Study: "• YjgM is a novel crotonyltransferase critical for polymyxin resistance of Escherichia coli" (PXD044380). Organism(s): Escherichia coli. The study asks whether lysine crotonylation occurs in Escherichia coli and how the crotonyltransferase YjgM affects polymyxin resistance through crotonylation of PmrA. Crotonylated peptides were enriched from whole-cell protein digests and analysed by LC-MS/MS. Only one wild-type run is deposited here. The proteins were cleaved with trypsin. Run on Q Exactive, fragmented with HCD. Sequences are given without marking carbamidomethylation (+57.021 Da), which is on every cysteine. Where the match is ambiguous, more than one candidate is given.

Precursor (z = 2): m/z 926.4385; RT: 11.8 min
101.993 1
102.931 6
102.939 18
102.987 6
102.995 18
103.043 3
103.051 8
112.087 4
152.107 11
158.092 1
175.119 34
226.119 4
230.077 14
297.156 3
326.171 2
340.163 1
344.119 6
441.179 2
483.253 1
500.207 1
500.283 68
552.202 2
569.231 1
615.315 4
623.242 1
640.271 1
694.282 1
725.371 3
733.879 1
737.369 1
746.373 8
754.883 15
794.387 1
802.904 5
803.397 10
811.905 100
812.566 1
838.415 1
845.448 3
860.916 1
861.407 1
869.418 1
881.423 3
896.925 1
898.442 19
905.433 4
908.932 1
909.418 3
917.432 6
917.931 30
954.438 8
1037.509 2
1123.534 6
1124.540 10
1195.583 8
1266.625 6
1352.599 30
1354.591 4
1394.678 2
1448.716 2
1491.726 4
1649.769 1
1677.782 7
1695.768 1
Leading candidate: NDNPQAASRPWDK(cr)ER (99%)
Mods: crotonylation on K13 | Elemental formula: C78H118N26O27 | Precursor error: -1.9 ppm | From protein: 3-oxoacyl-[acyl-carrier-protein] synthase 2 (fabF, P0AAI7) | Protein's organism: Escherichia coli | Measured neutral mass: 1850.862 Da
Peaks accounted for:
ion	m/z
immonium R-NH3	112.087
y(1)-NH3	158.092
y(1)	175.119
int PQ	226.119
b(2)	230.077
int PQA	297.156
int K(cr)E	326.171
int NPQ	340.163
b(3)	344.119
y(3)-NH3	483.253
y(3)	500.283
b(5)-NH3	552.202
b(5)	569.231
y(4)	615.315
b(6)-NH3	623.242
b(6)	640.271
b(7)-NH3	694.282
y(12)-NH3^2	746.373
y(12)^2	754.883
y(13)-H2O^2	802.904
y(13)-NH3^2	803.397
y(13)^2	811.905
y(14)^2	869.418
y(6)-NH3	881.423
y(6)	898.442
precursor-H2O^2	917.432
precursor-NH3^2	917.931
b(9)	954.438
y(7)-NH3	1037.509
y(8)-NH3	1124.540
y(9)-NH3	1195.583
y(10)-NH3	1266.625
b(12)	1352.599
y(11)-NH3	1394.678
y(12)-NH3	1491.726